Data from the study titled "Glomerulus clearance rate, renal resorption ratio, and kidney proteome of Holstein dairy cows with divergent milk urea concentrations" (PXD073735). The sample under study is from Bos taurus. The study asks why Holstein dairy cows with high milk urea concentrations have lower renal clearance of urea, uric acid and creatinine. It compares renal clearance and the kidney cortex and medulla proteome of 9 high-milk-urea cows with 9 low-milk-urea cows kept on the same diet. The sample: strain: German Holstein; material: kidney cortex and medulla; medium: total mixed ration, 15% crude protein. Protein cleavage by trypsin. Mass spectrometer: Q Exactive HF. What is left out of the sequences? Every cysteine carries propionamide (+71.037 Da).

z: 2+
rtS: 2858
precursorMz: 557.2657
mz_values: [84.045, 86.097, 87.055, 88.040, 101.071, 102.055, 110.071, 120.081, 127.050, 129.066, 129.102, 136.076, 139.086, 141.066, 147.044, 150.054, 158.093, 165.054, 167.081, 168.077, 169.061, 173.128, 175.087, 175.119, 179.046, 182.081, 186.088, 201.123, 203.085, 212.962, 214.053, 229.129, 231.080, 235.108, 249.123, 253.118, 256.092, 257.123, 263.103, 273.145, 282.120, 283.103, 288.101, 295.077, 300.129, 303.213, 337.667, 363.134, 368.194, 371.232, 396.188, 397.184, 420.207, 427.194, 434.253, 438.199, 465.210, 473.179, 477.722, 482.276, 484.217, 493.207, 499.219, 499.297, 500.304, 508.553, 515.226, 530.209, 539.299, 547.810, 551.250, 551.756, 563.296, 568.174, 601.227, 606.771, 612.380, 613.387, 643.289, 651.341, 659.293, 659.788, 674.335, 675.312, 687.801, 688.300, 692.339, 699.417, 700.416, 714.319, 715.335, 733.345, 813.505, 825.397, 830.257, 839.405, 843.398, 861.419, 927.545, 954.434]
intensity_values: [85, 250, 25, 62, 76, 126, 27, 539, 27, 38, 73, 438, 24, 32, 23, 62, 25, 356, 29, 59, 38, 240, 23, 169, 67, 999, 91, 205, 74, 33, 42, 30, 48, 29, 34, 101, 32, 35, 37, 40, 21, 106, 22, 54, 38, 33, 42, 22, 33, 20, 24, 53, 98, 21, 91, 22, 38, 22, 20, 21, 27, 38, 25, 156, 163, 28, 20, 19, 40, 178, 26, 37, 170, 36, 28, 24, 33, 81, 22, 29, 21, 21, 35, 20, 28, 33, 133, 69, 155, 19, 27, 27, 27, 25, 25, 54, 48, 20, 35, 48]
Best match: SIIGM(ox)GTGAGAY, probability 99%
Mods: oxidation on M5; Formula: C47H76N12O17S; Calculated mass: 1112.5172 Da; Explained intensity: 34%; Backbone bonds with an ion: 6 of 11; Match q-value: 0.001; Precursor neutral mass: 1112.517 Da; Specificity: one end was not made by the enzyme
Peak labels:
182.08  y1
253.12  y2
438.20  y5
201.12  b2
371.23  b4
733.35  b8
861.42  b10
235.11  y2-H2O
715.34  b8-H2O
843.40  b10-H2O
173.13  a2
186.09  int GAG
257.12  int GAGA
363.13  int GM(ox)GT
86.10  imm. L/I
136.08  imm. Y